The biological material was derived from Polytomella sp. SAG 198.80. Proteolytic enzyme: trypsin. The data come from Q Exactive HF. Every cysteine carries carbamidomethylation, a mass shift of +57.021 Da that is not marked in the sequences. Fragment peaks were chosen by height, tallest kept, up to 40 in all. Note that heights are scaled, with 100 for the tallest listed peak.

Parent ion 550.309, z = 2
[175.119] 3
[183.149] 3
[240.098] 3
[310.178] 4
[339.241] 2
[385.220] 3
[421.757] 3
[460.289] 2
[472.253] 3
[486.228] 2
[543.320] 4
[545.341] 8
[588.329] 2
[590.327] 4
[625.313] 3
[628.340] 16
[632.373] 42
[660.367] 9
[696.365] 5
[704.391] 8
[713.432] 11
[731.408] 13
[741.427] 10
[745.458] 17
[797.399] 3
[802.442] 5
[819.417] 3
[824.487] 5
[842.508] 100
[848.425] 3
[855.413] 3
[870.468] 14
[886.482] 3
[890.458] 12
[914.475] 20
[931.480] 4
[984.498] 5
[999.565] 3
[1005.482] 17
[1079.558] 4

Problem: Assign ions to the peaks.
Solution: [(175.119, "y1"), (240.098, "b2-H2O"), (421.757, "y8^2"), (545.341, "y5"), (632.373, "y6"), (745.458, "y7"), (842.508, "y8")]

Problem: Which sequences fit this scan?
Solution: EQPLSGTVLR (near certain, 99%)

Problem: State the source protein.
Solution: 20 kDa chaperonin, chloroplastic (PPAR00522_LOCUS6160, A0A7S0UWH3, Polytomella parva), residues 170 to 179.

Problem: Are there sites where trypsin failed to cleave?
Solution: No.

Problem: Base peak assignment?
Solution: m/z 842.508 is identified as y8, representing the last 8 residues (PLSGTVLR), charge 1+.

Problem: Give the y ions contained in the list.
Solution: y1, y5, y6, y7 and y8.